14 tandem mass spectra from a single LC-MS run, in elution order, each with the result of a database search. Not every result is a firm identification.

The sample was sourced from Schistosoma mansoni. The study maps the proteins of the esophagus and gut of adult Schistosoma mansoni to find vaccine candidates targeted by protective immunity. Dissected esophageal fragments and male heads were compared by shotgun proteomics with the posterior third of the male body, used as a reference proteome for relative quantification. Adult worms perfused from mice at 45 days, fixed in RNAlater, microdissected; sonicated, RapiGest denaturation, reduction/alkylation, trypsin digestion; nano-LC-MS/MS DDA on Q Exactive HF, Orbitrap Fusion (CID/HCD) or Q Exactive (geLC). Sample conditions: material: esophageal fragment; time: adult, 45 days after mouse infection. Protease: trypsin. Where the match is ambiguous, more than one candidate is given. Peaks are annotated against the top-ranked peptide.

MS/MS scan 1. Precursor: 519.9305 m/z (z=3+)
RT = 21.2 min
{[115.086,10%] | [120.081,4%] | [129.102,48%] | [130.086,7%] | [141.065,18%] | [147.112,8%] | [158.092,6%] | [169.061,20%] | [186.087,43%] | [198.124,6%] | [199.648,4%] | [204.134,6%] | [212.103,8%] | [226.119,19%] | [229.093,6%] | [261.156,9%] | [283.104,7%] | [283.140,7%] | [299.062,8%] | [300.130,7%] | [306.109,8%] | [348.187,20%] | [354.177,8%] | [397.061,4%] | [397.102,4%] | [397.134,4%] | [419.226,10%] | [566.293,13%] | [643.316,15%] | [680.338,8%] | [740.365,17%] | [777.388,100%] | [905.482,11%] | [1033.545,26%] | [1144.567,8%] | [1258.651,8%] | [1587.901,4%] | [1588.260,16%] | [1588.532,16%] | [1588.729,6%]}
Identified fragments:
m/z 147.112: y1+ +K
m/z 204.134: y2+ +G
m/z 261.156: y3+ +G
m/z 348.187: y4+ +S
m/z 419.226: y5+ +A
m/z 566.293: y6+ +F
m/z 680.338: y7+ +N
m/z 777.388: y8+ +P
m/z 905.482: y9+ +K
m/z 1033.545: y11+ +GA
m/z 1258.651: y13+ +PQ
m/z 186.087: b2+ +AN
m/z 300.130: b3+ +N
m/z 129.102: y1-H2O+
m/z 130.086: y1-NH3+
m/z 1144.567: y12-NH3+
m/z 169.061: b2-NH3+
m/z 283.104: b3-NH3+
m/z 158.092: a2+
m/z 198.124: internal-PQ-CO
m/z 212.103: internal-NP
m/z 226.119: internal-PQ
m/z 229.093: internal-NN
m/z 283.140: internal-PQG
m/z 354.177: internal-PQGA
m/z 120.081: Imm-F
First choice: ANNPQGAKPNFASGGK
How sure: 99%
PTMs: none; Formula: C66H104N22O22; Order not fixed by the main ion series: A1-N2, P4-Q5, G6-A7

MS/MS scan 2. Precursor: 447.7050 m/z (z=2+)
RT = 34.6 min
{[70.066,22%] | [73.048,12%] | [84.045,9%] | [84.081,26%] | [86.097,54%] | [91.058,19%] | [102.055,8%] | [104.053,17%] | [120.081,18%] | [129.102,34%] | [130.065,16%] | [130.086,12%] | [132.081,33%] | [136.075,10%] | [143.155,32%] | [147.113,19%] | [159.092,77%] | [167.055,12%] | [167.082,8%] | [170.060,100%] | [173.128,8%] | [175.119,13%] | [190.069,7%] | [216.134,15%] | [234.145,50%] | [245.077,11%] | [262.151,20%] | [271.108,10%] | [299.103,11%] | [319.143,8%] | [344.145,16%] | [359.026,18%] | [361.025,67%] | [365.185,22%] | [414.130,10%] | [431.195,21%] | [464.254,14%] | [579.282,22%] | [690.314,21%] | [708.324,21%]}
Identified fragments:
m/z 147.113: y1+ +K
m/z 234.145: y2+ +S
m/z 365.185: y3+ +M
m/z 464.254: y4+ +V
m/z 579.282: y5+ +D
m/z 708.324: y6+ +E
m/z 129.102: y1-H2O+
m/z 130.086: y1-NH3+
m/z 216.134: y2-H2O+
m/z 690.314: y6-H2O+
m/z 344.145: internal-EDV
m/z 84.045: Imm-E-H2O
m/z 84.081: Imm-K-NH3
m/z 102.055: Imm-E
m/z 104.053: Imm-M
m/z 159.092: Imm-W
First choice: WEDVMSK
How sure: 99%
PTMs: none; Formula: C39H59N9O13S; Order not fixed by the main ion series: none

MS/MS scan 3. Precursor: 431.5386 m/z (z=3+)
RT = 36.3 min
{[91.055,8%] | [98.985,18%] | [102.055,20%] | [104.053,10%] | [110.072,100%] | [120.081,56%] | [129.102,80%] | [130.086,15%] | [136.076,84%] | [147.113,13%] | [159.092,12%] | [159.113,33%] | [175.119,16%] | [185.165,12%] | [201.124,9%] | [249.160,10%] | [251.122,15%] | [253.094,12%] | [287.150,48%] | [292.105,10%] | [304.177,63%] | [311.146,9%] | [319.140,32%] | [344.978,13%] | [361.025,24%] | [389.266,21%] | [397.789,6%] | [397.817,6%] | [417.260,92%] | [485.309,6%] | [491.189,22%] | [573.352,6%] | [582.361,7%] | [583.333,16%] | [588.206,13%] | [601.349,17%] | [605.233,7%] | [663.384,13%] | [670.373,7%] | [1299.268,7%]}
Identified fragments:
m/z 319.140: y2+ +HY
m/z 491.189: y4+ +GD
m/z 605.233: y5+ +N
m/z 304.177: b2+ +FR
m/z 417.260: b3+ +L
m/z 601.349: b5+ +PS
m/z 588.206: y5-NH3+
m/z 287.150: b2-NH3+
m/z 583.333: b5-H2O+
m/z 670.373: b6-H2O+
m/z 389.266: a3+
m/z 573.352: a5+
m/z 253.094: internal-DH
m/z 110.072: Imm-H
m/z 120.081: Imm-F
m/z 136.076: Imm-Y
First choice: FRLPSSNGDHY
How sure: 99%
PTMs: none; Formula: C57H81N17O18; Order not fixed by the main ion series: F1-R2, P4-S5, G8-D9, H10-Y11

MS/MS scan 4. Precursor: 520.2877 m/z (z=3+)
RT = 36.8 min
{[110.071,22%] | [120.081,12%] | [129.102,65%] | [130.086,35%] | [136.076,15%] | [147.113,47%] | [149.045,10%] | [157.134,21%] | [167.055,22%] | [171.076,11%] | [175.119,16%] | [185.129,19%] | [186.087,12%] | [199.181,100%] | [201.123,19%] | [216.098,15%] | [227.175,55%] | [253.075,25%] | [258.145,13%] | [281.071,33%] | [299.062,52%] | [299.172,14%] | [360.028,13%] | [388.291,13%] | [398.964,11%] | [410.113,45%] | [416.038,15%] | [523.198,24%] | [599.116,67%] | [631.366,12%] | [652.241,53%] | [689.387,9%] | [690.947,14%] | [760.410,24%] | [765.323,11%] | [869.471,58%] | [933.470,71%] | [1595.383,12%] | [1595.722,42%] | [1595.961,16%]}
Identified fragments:
m/z 147.113: y1+ +K
m/z 388.291: y3+ +KI
m/z 689.387: y6+ +DAD
m/z 933.470: y8+ +PM[Oxidation]
m/z 227.175: b2+ +IL
m/z 129.102: y1-H2O+
m/z 130.086: y1-NH3+
m/z 869.471: y8-CH4SO+
m/z 199.181: a2+
m/z 299.172: internal-IAN
First choice: ILIANTPM[Oxidation]DADKIK
How sure: 90%
PTMs: oxidation on M8; Formula: C68H119N17O22S; Order not fixed by the main ion series: I3-T6, P7-M8, D9-D11, K12-I13

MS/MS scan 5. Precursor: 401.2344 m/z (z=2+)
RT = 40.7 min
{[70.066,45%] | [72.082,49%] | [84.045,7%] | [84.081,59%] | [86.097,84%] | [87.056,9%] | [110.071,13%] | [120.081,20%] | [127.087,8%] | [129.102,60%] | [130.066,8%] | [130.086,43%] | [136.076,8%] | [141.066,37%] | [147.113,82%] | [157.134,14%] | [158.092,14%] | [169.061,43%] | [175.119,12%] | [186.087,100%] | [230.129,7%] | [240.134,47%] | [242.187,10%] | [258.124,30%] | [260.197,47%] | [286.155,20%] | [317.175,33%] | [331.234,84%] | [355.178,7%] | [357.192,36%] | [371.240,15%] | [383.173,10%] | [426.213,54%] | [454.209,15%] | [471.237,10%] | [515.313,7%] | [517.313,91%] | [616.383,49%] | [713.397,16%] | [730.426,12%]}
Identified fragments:
m/z 147.113: y1+ +K
m/z 260.197: y2+ +L
m/z 331.234: y3+ +A
m/z 517.313: y4+ +W
m/z 616.383: y5+ +V
m/z 730.426: y6+ +N
m/z 186.087: b2+ +AN
m/z 471.237: b4+ +VW
m/z 129.102: y1-H2O+
m/z 130.086: y1-NH3+
m/z 242.187: y2-H2O+
m/z 713.397: y6-NH3+
m/z 169.061: b2-NH3+
m/z 454.209: b4-NH3+
m/z 158.092: a2+
m/z 230.129: internal-WA-CO
m/z 258.124: internal-WA
m/z 286.155: internal-VW
m/z 357.192: internal-VWA
m/z 72.082: Imm-V
m/z 84.081: Imm-K-NH3
m/z 86.097: Imm-L/I
m/z 87.056: Imm-N
First choice: ANVWALK
How sure: 99%
PTMs: none; Formula: C38H60N10O9; Order not fixed by the main ion series: none

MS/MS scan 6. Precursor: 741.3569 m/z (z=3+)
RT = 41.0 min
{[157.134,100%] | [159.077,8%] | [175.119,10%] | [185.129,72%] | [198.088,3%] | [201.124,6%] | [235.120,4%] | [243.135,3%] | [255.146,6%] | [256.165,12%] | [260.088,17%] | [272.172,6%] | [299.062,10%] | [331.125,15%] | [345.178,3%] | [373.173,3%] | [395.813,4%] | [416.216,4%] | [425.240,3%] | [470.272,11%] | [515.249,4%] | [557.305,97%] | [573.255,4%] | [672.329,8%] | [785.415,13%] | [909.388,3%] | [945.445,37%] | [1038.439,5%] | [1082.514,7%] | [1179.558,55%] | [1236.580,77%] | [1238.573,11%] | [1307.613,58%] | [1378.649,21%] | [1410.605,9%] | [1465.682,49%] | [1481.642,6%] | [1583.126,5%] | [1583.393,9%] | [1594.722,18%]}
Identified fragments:
m/z 175.119: y1+ +R
m/z 272.172: y2+ +P
m/z 470.272: y4+ +PT
m/z 557.305: y5+ +S
m/z 672.329: y6+ +D
m/z 785.415: y7+ +L
m/z 945.445: y8+ +C[Carbamidomethyl]
m/z 1082.514: y9+ +H
m/z 1179.558: y10+ +P
m/z 1236.580: y11+ +G
m/z 1307.613: y12+ +A
m/z 1378.649: y13+ +A
m/z 1465.682: y14+ +S
m/z 1594.722: y15+ +E
m/z 185.129: b2+ +AL
m/z 256.165: b3+ +A
m/z 515.249: b6+ +SGD
m/z 255.146: y2-NH3+
m/z 157.134: a2+
m/z 159.077: internal-AS
m/z 235.120: internal-PH
m/z 243.135: internal-IE
m/z 260.088: internal-SGD
m/z 331.125: internal-ASGD
m/z 373.173: internal-SGDI
First choice: ALASGDIESAAGPHC[Carbamidomethyl]LDSPTPR
How sure: 99%
PTMs: carbamidomethylation on C15; Formula: C92H148N28O34S; Order not fixed by the main ion series: A1-L2, S4-D6, P19-T20

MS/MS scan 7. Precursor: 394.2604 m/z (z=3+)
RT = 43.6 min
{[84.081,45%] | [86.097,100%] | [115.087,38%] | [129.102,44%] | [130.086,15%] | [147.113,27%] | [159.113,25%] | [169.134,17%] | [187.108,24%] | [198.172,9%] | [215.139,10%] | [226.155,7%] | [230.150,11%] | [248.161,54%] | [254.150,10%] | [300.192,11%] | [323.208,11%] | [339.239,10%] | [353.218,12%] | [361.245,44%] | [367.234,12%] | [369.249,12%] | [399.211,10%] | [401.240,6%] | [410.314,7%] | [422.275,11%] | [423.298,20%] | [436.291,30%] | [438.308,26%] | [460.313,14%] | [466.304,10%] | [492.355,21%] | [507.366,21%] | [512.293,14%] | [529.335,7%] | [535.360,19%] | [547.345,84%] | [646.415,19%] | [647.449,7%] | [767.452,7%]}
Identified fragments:
m/z 147.113: y1+ +K
m/z 248.161: y2+ +T
m/z 361.245: y3+ +L
m/z 460.313: y4+ +V
m/z 547.345: y5+ +S
m/z 646.415: y6+ +V
m/z 226.155: b2+ +PK
m/z 339.239: b3+ +L
m/z 438.308: b4+ +V
m/z 535.360: b5+ +P
m/z 129.102: y1-H2O+
m/z 130.086: y1-NH3+
m/z 230.150: y2-H2O+
m/z 529.335: y5-H2O+
m/z 410.314: a4+
m/z 507.366: a5+
m/z 159.113: internal-VS-CO
m/z 187.108: internal-VS
m/z 215.139: internal-LT
m/z 300.192: internal-SVL
m/z 401.240: internal-SVLT
m/z 84.081: Imm-K-NH3
m/z 86.097: Imm-L/I
First choice: PKLVPVSVLTK
How sure: 99%
PTMs: none; Formula: C56H101N13O14; Order not fixed by the main ion series: P1-K2

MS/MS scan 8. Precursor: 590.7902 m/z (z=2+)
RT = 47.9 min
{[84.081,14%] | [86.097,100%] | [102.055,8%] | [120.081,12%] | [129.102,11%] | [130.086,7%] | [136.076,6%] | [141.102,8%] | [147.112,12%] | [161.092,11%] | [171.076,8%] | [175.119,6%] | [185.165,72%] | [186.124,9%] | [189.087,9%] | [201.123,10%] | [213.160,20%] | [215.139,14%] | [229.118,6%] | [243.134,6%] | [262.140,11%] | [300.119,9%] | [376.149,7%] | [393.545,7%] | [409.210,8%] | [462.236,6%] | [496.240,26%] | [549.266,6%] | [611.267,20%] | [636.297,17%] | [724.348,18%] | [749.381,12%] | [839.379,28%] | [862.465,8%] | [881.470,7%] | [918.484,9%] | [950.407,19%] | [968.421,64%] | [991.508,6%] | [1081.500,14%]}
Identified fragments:
m/z 147.112: y1+ +K
m/z 262.140: y2+ +D
m/z 409.210: y3+ +F
m/z 496.240: y4+ +S
m/z 611.267: y5+ +D
m/z 724.348: y6+ +I
m/z 839.379: y7+ +D
m/z 968.421: y8+ +E
m/z 1081.500: y9+ +L
m/z 213.160: b2+ +VL
m/z 129.102: y1-H2O+
m/z 130.086: y1-NH3+
m/z 950.407: y8-H2O+
m/z 185.165: a2+
m/z 201.123: internal-DI-CO
m/z 215.139: internal-LE-CO
m/z 229.118: internal-DI
m/z 243.134: internal-LE
m/z 84.081: Imm-K-NH3
m/z 86.097: Imm-L/I
m/z 102.055: Imm-E
m/z 120.081: Imm-F
First choice: VLEDIDSFDK
How sure: 99%
PTMs: none; Formula: C52H81N11O20; Order not fixed by the main ion series: none

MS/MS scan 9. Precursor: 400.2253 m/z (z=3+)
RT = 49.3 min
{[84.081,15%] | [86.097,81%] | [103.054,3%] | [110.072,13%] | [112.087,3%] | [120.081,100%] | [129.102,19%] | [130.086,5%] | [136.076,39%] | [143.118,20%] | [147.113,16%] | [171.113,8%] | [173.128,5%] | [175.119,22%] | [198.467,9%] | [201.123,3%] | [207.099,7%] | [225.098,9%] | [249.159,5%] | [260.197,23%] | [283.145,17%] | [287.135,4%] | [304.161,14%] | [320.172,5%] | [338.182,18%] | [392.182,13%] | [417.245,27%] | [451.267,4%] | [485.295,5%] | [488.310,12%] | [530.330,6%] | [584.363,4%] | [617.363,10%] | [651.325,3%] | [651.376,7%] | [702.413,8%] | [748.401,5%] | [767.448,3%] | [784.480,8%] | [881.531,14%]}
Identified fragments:
m/z 175.119: y1+ +R
m/z 304.161: y2+ +E
m/z 417.245: y3+ +I
m/z 530.330: y4+ +L
m/z 617.363: y5+ +S
m/z 748.401: y6+ +M
m/z 201.123: b2+ +LS
m/z 338.182: b3+ +H
m/z 451.267: b4+ +I
m/z 287.135: y2-NH3+
m/z 320.172: b3-H2O+
m/z 651.325: b6-H2O+
m/z 173.128: a2+
m/z 86.097: Imm-L/I
m/z 110.072: Imm-H
m/z 112.087: Imm-R-NH3
First choice: LSHIMSLIER
How sure: 99%
PTMs: none; Formula: C52H91N15O15S; Order not fixed by the main ion series: L1-S2

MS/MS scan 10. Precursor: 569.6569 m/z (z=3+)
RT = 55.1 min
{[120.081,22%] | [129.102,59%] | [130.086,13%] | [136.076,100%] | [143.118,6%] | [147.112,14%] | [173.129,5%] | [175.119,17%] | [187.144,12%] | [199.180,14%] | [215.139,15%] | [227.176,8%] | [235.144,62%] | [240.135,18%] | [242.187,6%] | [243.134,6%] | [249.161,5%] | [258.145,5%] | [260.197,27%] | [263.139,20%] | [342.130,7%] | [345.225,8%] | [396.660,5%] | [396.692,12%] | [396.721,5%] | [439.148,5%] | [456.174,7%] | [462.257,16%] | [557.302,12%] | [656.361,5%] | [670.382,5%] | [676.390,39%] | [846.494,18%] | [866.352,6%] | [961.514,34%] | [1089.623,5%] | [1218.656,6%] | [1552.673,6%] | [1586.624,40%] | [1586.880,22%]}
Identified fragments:
m/z 147.112: y1+ +K
m/z 260.197: y2+ +L
m/z 462.257: y4+ +SD
m/z 676.390: y6+ +TI
m/z 846.494: y8+ +AV
m/z 961.514: y9+ +D
m/z 1089.623: y10+ +K
m/z 1218.656: y11+ +E
m/z 263.139: b2+ +VY
m/z 129.102: y1-H2O+
m/z 130.086: y1-NH3+
m/z 242.187: y2-H2O+
m/z 235.144: a2+
m/z 187.144: internal-TI-CO
m/z 199.180: internal-LL-CO
m/z 215.139: internal-TI
m/z 227.176: internal-LL
m/z 240.135: internal-EK-H2O
m/z 243.134: internal-LE
m/z 258.145: internal-EK
m/z 136.076: Imm-Y
First choice: VYLLEKDAVTISDLK
How sure: 99%
PTMs: none; Formula: C78H131N17O25; Order not fixed by the main ion series: V1-Y2, A8-V9, T10-I11, S12-D13

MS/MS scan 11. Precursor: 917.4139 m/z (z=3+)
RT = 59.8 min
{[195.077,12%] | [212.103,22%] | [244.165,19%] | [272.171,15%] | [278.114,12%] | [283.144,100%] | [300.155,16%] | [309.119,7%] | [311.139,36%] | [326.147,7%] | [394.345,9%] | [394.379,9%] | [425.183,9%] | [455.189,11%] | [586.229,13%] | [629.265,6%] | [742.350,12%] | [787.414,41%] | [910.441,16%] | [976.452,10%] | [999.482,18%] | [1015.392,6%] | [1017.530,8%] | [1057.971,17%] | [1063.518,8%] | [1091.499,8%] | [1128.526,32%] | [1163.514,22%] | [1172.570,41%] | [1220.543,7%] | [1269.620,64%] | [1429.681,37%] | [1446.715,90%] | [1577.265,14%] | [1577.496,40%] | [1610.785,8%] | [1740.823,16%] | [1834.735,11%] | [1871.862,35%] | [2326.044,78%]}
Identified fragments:
m/z 272.171: y2+ +PR
m/z 1446.715: y12+
m/z 1740.823: y14+ +MY
m/z 1871.862: y15+ +M
m/z 1057.971: y17++ +NE
m/z 2326.044: y19+ +PN
m/z 1163.514: y19++
m/z 1220.543: y20++ +N
m/z 311.139: b2+ +FY
m/z 425.183: b3+ +N
m/z 1017.530: y8-NH3+
m/z 1429.681: y12-NH3+
m/z 283.144: a2+
m/z 212.103: internal-NP
m/z 278.114: internal-YN
m/z 326.147: internal-NPN
m/z 455.189: internal-PNNE
m/z 586.229: internal-PNNEM
First choice: FYNPNNEMMYPGEENLMFTRPR
How sure: 90%
PTMs: none; Formula: C121H176N32O36S3; Order not fixed by the main ion series: F1-Y2, P4-N5, N6-E7, M9-Y10, P11-R20, P21-R22
Probable second peptide in the scan: AYHEQLSVAEITNAC[Carbamidomethyl]FEPANQMVK, charge 3, m/z 917.44; its peaks: b5+ 629.265, b6+ 742.350, y7+ 787.414, y9+ 1063.518, b10+ 1128.526

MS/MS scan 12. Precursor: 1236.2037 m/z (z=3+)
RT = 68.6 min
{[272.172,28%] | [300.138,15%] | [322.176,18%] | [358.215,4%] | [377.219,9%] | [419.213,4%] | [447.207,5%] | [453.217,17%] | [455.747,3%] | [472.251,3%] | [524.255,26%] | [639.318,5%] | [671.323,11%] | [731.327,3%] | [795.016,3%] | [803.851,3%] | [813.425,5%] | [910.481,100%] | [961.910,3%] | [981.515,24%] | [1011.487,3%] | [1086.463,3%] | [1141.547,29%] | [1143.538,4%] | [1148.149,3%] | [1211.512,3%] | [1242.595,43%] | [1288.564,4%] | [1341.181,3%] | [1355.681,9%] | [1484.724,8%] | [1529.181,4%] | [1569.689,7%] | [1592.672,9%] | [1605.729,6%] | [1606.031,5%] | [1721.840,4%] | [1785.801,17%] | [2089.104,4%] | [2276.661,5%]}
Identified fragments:
m/z 272.172: y2+ +PR
m/z 472.251: y4+ +AE
m/z 813.425: y7+ +PMI
m/z 910.481: y8+ +P
m/z 455.747: y8++
m/z 981.515: y9+ +A
m/z 1141.547: y10+ +C[Carbamidomethyl]
m/z 1242.595: y11+ +T
m/z 1355.681: y12+ +L
m/z 1484.724: y13+ +E
m/z 1785.801: y16+ +GED
m/z 322.176: b3+ +[Gln->pyro-Glu]-QIP
m/z 453.217: b4+ +M
m/z 524.255: b5+ +A
m/z 671.323: b6+ +F
m/z 1288.564: b11+
m/z 300.138: internal-PMA
m/z 447.207: internal-PMAF
m/z 639.318: internal-PPMIAE
First choice: [Gln->pyro-Glu]-QIPMAFVC[Carbamidomethyl]DKDRDC[Carbamidomethyl]SDGEDELTC[Carbamidomethyl]APPMIAEPR
How sure: 90%
PTMs: cyclisation to pyroglutamate on the N-terminus, carbamidomethylation on C8, carbamidomethylation on C14 and carbamidomethylation on C23; Formula: C153H240N42O55S5; Order not fixed by the main ion series: Q1-P3, V7-D11, R12-D16, G17-D19, P26-I28, A29-E30, P31-R32

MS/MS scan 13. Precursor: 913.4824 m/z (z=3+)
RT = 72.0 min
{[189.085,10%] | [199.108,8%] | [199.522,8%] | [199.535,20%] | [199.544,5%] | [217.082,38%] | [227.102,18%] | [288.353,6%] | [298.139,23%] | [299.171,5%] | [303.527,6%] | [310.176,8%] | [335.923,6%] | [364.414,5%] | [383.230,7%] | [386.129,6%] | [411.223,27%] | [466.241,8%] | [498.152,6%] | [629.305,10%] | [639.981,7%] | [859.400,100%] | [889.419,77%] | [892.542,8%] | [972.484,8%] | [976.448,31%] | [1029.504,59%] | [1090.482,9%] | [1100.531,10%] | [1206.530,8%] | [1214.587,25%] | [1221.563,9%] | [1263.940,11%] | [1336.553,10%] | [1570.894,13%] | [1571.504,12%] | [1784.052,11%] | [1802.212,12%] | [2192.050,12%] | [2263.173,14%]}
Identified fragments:
m/z 310.176: y2+ +YK
m/z 859.400: y7+
m/z 972.484: y8+ +L
m/z 1029.504: y9+ +G
m/z 1214.587: y11+ +NA
m/z 299.171: internal-AIN
m/z 383.230: internal-PVSV
First choice: ALMDAVATKGPVSVAINAGLPSFSMYK
How sure: 60%
Could also be: none of these [40%]
Probable second peptide in the scan: SEIPEALLDSNSFMDNSPYYYQR, charge 3, m/z 913.75; its peaks: b2+ 217.082, y3+ 466.241, y4+ 629.305, y6+ 889.419, y7+ 976.448, y10+ 1336.553

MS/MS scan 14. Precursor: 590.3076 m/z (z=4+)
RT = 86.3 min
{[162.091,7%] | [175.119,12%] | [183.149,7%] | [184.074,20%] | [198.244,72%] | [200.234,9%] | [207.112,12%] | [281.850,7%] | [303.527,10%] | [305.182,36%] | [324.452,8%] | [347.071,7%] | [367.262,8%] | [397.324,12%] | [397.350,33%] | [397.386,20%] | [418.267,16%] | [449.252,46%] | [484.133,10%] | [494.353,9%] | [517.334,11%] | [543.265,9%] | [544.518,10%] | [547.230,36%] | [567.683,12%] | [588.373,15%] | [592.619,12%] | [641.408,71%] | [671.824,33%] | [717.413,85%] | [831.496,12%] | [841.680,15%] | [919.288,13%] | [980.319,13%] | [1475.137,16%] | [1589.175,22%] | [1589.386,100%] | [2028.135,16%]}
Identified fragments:
m/z 305.182: y3+ +GTK
m/z 418.267: y4+ +L
m/z 517.334: y5+ +V
m/z 588.373: y6+ +A
m/z 717.413: y7+ +E
m/z 543.265: b4+
m/z 671.824: b11++
First choice: RDRDQEQSVLDWIEAVLGTK
How sure: 90%
PTMs: none; Formula: C101H164N30O35; Order not fixed by the main ion series: R1-D4, Q5-D11, W12-I13, G18-K20